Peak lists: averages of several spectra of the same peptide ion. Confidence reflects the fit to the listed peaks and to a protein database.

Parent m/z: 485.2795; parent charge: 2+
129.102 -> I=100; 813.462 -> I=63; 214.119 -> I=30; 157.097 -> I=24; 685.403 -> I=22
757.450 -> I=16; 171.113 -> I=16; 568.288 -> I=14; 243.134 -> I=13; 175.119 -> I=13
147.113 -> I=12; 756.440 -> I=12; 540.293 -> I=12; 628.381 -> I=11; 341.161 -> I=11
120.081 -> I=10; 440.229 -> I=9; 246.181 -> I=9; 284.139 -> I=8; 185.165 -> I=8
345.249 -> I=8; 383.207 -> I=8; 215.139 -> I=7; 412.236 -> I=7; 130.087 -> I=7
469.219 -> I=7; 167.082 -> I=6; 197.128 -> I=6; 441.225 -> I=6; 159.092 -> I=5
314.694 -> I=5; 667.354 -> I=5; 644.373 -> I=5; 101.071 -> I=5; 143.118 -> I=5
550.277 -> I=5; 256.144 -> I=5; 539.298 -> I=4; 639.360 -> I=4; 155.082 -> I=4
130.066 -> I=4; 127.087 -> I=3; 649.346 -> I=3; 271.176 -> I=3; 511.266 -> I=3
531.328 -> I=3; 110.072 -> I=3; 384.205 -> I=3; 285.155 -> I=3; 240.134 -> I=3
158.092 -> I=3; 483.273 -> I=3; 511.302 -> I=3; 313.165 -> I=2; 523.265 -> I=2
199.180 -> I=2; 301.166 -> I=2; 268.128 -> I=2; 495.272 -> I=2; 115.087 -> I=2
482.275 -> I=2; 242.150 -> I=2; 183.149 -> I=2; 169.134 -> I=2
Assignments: 127.087 int. GP-28, 129.102 a1, 130.087 y1-17, 147.113 y1, 155.082 int. GP, 157.097 b1, 159.092 imm. W, 214.119 b2, 246.181 y2, 256.144 int. PW-28, 284.139 int. PW, 285.155 b3, 314.694 y5^2+, 341.161 int. GPW, 345.249 y3, 383.207 int. PWV, 384.205 int. PWV iso1, 440.229 int. GPWV, 441.225 int. GPWV iso1, 482.275 int. PWVV, 531.328 y4, 628.381 y5, 685.403 y6, 756.440 y7, 813.462 y8
Top candidate: (+43.01)-IGAGPWVVK (high, 99%)
Formula: C46H72N12O11
Bonds covered: 8 of 8
From protein: Succinate--CoA ligase [ADP-forming] subunit beta (sucC, P0A836)
Position in protein: 38-46

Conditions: Source organism: Escherichia coli. The fragmentation method was HCD.